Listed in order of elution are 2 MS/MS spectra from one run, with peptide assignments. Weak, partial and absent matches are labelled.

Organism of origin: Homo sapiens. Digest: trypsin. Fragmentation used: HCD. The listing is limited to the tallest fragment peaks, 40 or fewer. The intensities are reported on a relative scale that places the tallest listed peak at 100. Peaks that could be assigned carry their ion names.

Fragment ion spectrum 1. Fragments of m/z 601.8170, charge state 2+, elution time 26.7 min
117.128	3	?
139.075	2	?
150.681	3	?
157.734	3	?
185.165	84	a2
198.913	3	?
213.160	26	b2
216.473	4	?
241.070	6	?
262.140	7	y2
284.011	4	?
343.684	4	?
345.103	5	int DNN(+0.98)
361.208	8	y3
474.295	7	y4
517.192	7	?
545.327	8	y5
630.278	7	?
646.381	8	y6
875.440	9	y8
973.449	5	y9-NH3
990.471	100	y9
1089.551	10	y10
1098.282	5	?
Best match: LVDNN(+0.98)TALVDK
Match confidence: 0.75
Other contenders: LVDN(+0.98)NTALVDK (prob. 0.25)
Protein: Microtubule-associated tumor suppressor 1 (MTUS1, Q9ULD2)
Residues: 1167-1177
Taxon: Homo sapiens

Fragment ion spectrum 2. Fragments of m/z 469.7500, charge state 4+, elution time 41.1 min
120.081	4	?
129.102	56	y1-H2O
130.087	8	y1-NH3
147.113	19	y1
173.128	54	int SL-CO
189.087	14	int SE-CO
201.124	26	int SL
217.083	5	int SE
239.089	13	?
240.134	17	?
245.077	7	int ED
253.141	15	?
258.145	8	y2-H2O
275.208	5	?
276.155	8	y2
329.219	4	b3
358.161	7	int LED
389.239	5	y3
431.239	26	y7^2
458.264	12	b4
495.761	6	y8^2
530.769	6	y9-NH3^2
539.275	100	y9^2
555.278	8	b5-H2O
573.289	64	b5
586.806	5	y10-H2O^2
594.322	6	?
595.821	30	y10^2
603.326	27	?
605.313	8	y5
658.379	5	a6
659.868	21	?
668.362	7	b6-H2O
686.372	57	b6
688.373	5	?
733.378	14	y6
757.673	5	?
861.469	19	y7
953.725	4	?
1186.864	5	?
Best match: KSLEDLLSEKQESLEK
Match confidence: 0.90
Monoisotopic mass: 1874.9837 Da
Share of listed intensity explained: 82%
Backbone bonds with an ion: 12 of 15
Protein: Microtubule-associated tumor suppressor 1 (MTUS1, Q9ULD2)
Residues: 1082-1097
Taxon: Homo sapiens